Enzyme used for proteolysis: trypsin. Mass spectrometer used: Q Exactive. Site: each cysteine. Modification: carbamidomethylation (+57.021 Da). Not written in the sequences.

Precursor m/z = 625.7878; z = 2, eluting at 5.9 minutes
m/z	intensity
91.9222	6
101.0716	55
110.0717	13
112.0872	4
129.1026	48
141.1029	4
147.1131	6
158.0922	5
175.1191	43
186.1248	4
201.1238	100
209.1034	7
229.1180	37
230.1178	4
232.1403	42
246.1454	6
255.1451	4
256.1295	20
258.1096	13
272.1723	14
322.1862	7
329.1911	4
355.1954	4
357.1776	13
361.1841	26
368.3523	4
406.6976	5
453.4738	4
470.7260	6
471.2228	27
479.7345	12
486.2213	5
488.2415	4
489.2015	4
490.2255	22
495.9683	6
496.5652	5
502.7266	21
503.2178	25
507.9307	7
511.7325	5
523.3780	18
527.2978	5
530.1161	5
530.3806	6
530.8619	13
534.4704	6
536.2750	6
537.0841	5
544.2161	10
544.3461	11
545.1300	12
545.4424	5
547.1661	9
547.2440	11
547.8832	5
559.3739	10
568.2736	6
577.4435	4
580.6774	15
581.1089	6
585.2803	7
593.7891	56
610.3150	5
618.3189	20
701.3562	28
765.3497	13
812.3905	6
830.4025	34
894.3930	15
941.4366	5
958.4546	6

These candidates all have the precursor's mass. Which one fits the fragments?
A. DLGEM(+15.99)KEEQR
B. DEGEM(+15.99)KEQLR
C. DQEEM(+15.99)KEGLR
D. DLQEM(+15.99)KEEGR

D.

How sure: 99%
Peaks accounted for:
101.0716: Q immonium
112.0872: R-NH3 immonium
158.0922: y1-NH3
175.1191: y1
201.1238: a2
229.1180: b2
232.1403: y2
357.1776: b3
361.1841: y3
479.7345: y8-CH4SO++
486.2213: b4
490.2255: y4
502.7266: y8-H2O++
503.2178: y8-NH3++
511.7325: y8++
536.2750: y9-CH4SO++
568.2736: y9++
593.7891: precursor-CH4SO++
618.3189: y5
701.3562: y6-CH4SO
765.3497: y6
830.4025: y7-CH4SO
894.3930: y7
958.4546: y8-CH4SO